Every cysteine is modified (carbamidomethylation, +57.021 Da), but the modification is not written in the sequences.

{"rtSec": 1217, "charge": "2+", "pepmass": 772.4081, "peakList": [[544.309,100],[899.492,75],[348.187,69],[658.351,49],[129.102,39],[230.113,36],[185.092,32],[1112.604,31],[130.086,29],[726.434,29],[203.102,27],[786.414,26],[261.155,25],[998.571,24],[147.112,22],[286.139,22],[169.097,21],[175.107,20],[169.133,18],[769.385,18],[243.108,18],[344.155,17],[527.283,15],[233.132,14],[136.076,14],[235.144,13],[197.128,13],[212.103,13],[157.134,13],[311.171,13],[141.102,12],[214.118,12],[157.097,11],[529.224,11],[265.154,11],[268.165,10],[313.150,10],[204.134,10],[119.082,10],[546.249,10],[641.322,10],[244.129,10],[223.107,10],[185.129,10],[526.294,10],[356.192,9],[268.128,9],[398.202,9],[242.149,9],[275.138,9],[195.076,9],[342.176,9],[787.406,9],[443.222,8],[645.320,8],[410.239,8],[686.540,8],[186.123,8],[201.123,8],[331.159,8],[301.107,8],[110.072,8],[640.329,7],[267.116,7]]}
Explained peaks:
ion	m/z
y1	147.11
y2	261.16
y3	348.19
y5	544.31
y6	658.35
y7	786.41
y8	899.49
y10	1112.60
b2	203.10
b5	546.25
b6	645.32
y1-H2O	129.10
y1-NH3	130.09
y2-NH3	244.13
y3-NH3	331.16
y5-H2O	526.29
y5-NH3	527.28
y6-NH3	641.32
y7-NH3	769.39
b2-H2O	185.09
b3-H2O	286.14
b5-NH3	529.22
a2	175.11
internal PV-CO	169.13
internal NV-CO	186.12
internal PV	197.13
internal NP	212.10
internal NV	214.12
internal TQ	230.11
internal LQ	242.15
internal QN	243.11
internal NPV	311.17
internal QNV	342.18
internal TQN	344.16
internal LQN	356.19
internal NPVS	398.20
internal TQNV	443.22
Candidate sequences: {"TTTQNVLQNPVSNK": "near certain, 99%"}
Mods: none | Elemental formula: C64H110N20O24 | Calculated monoisotopic mass: 1542.8002 Da | Explained intensity: 73% | Protein's organism: Plasmodium falciparum | Precursor neutral mass: 1542.802 Da | Residues whose order the peaks leave open: T3-Q4, P10-V11

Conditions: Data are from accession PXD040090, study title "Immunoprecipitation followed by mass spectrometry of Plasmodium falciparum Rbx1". The sample derives from Plasmodium falciparum 3D7. The sample: genotype: episomal PfRbx1-myc expression; treatment: Myc-Trap immunoprecipitation; extract: anti-Myc immunoprecipitate eluate. Enzyme used for proteolysis: trypsin. The instrument was Q Exactive HF, and the fragmentation method was HCD.